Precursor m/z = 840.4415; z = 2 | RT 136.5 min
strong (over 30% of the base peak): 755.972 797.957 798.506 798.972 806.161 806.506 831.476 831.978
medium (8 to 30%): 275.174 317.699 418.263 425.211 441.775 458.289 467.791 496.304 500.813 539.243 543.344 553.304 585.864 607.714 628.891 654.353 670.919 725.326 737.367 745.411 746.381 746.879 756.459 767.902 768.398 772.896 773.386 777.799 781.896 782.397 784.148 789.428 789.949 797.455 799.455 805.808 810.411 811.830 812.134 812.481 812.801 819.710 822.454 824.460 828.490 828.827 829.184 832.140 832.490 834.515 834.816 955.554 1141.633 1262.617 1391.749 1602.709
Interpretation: YFVEWIPNNVKTAV
Probability: 0.90
Elemental formula: C81H118N18O21 | Error: -2.1 ppm | Explained intensity: 19% | Cleavages seen: 6 of 13 | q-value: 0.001
Annotation:
y4 418.26
b4 539.24
b5 725.33
b12-18^2+ 737.37
y7 745.41
b12^2+ 746.38
b12^2+ isotope 746.88
b13-18^2+ 772.90
b13-17^2+ 773.39
b13^2+ 781.90
b13^2+ isotope 782.40
y8-18 824.46
y9 955.55
y10 1141.63
b10 1262.62

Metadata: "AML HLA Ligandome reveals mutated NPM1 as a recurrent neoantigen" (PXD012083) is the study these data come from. Taxon: Homo sapiens. Sample details: material: peripheral blood mononuclear cells; clinical group: acute myeloid leukemia; extract: HLA-bound peptides (immunoprecipitation). Prep note: protease digestion skipped. Fragmentation mode: CID.